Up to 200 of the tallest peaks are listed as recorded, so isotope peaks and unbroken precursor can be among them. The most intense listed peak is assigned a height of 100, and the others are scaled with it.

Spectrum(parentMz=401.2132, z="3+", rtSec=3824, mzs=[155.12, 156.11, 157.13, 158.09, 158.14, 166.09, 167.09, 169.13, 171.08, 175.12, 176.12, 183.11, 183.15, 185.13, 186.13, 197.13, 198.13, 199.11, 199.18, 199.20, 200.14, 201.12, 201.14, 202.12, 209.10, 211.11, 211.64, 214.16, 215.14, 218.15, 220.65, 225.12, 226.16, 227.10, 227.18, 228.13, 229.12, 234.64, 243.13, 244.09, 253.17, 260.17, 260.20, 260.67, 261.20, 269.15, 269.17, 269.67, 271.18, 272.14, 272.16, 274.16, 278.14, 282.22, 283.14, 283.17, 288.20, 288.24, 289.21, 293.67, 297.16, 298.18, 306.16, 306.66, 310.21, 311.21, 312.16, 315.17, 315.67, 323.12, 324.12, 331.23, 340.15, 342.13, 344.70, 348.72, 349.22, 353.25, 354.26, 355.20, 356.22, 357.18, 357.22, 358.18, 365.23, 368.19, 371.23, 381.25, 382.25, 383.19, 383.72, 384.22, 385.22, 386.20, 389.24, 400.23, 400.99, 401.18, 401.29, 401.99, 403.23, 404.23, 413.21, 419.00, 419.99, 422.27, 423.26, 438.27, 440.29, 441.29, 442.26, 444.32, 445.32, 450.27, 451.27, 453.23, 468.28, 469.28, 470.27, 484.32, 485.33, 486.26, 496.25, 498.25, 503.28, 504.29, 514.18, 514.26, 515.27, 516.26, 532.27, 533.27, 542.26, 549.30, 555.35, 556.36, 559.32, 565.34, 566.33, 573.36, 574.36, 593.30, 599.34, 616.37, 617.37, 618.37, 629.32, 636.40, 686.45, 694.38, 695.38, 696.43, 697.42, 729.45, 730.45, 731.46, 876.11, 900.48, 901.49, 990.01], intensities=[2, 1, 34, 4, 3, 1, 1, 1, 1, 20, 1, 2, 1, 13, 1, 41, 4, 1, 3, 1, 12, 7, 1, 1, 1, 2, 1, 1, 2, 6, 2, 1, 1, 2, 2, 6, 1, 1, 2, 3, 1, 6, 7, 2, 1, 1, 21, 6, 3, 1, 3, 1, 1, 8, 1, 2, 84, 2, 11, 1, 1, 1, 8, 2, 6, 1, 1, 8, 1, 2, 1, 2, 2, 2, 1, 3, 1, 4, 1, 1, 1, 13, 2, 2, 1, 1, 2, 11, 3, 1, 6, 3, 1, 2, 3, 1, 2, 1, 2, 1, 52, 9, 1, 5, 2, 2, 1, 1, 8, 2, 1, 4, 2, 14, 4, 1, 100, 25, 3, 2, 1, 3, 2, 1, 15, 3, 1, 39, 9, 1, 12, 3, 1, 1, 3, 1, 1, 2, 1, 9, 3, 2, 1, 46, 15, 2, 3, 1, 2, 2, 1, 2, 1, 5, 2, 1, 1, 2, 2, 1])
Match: VIAPSEMADLR, probability 95%
Modifications: none
Chemical formula: C51H88N14O17S
Theoretical neutral mass: 1200.6173 Da
Matched intensity: 40%
Source protein: 3-dehydroquinate synthase homolog (EYH37_04910, A0A9D0YPU0)
Protein's organism: Aquifex aeolicus
Ions assigned:
175.12	y1
288.20	y2
403.23	y3
202.12	y3(2+)
368.19	y10(3+)
381.25	b4
468.28	b5
158.09	y1-17
271.18	y2-17
385.22	y3-18
386.20	y3-17
450.27	b5-18
353.25	a4
440.29	a5
176.12	y1+i
289.21	y2+i
354.26	a4+i
382.25	b4+i
404.23	y3+i
441.29	a5+i
451.27	b5-18+i
469.28	b5+i

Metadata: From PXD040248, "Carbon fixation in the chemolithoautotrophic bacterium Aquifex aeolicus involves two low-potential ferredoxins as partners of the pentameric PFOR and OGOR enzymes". The sample material stems from Aquifex aeolicus. Conditions of this sample: strain: VF5; material: cells; medium: SME mineral medium with H2/CO2 and thiosulfate; time: late exponential phase; extract: soluble fraction. Cleavage enzyme: trypsin. Fragmentation: HCD; instrument: Q Exactive.